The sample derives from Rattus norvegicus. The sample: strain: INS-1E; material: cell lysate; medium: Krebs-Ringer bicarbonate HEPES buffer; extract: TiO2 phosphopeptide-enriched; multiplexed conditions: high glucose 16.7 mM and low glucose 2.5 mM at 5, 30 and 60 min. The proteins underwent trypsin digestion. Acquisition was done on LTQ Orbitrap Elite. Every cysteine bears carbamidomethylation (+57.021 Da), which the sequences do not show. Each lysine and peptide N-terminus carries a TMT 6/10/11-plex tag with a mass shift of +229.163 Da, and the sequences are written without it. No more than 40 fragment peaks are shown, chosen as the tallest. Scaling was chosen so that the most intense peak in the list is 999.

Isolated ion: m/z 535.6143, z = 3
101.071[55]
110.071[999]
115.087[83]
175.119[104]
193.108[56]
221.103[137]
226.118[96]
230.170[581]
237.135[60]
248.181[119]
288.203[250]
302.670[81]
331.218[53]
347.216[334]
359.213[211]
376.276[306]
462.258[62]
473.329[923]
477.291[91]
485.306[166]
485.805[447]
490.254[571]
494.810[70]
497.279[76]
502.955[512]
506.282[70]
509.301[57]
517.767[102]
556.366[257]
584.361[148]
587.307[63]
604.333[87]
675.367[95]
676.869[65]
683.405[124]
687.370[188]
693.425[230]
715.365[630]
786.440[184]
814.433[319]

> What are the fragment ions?
Q immonium (101.071), H immonium (110.071), internal-PQ (226.118), tag ion (230.170), internal-VH (237.135), a1 (331.218), y4-H3PO4++ (347.216), b1 (359.213), y1 (376.276), a2 (462.258), y2 (473.329), b2 (490.254), parent-H3PO4+++ (502.955), y7-H3PO4++ (509.301), b7-H3PO4++ (517.767), y3-H3PO4 (556.366), b3 (587.307), a4 (687.370), y4-H3PO4 (693.425), b4 (715.365), a5 (786.440), b5 (814.433)

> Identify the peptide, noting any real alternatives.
{"EMPQVHT(+79.97)PK": "99%"}

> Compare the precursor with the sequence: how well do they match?
m/z calculated: 535.6139. Resulting error: +0.7 ppm.

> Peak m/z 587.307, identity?
m/z 587.307, ion b3, the first 3 residues (EMP), charge 1+.

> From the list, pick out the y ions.
y1 and y2.